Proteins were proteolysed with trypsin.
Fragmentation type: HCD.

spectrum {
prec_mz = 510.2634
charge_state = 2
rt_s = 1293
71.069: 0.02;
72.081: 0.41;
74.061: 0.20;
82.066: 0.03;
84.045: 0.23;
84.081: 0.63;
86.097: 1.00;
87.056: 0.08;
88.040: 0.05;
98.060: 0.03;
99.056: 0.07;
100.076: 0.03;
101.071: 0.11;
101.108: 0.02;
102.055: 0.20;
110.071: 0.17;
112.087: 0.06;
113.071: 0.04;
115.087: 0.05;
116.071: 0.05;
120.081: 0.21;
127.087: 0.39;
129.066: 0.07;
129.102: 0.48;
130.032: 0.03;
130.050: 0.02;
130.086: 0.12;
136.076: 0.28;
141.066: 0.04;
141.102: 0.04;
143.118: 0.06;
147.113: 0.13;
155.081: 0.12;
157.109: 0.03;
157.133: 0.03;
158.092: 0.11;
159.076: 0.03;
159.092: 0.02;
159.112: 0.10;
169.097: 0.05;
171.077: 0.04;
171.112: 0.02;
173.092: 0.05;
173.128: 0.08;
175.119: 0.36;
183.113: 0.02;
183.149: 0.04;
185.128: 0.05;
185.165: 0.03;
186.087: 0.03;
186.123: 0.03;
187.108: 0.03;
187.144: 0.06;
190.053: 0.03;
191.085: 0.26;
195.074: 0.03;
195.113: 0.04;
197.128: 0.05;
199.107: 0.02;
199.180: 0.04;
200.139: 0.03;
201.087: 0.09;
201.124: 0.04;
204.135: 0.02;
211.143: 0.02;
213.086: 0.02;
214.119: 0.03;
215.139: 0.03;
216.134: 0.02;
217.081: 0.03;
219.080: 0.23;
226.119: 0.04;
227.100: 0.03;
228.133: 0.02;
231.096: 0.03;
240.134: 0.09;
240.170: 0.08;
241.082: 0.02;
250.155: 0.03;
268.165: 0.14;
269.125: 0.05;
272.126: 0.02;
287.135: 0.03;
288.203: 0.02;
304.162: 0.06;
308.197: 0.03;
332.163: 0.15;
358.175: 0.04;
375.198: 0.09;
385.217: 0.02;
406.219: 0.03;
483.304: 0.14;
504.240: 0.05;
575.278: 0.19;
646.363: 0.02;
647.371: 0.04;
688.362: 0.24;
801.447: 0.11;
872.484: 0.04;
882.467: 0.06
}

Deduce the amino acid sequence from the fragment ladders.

Precursor neutral mass is 1018.512 Da (m/z 510.2634, charge state 2+).

y ions, from the C-terminus, starting at water plus a proton (19.018):
y1 175.119: +156.101 = R
y2 304.162: +129.043 = E
y3 375.198: +71.036 = A
y4 504.240: +129.042 = E
y5 575.278: +71.038 = A
y6 688.362: +113.084 = L/I
y7 801.447: +113.085 = L/I
y8 872.484: +71.037 = A
Step from the final y ion to the whole peptide (MH+): 147.04 = M(+15.99)

We read the b series from the N-terminus, starting from a proton (1.007):
b2 219.080: +218.073 = tentatively A + M(+15.99), or M + S, order unknown
b3 332.163: +113.083 = L/I

Matched to M(+15.99)ALLAEAER, 1018.512 Da calc. The ladders do not distinguish L from I.

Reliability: very strong, 99%
Interpreted peaks: 86.097 -> immonium L/I | 175.119 -> y1 | 191.085 -> a2 | 688.362 -> y6 | 219.080 -> b2 | 84.045 -> immonium E-H2O | 102.055 -> immonium E | 575.278 -> y5 | 332.163 -> b3 | 268.165 -> b3-CH4SO | 155.081 -> b2-CH4SO | 801.447 -> y7 | 158.092 -> y1-NH3 | 375.198 -> y3 | 112.087 -> immonium R-NH3 | 304.162 -> y2 | 504.240 -> y4 | 358.175 -> y3-NH3 | 872.484 -> y8 | 157.109 -> y1-H2O | 287.135 -> y2-NH3 | 272.126 -> internal AEA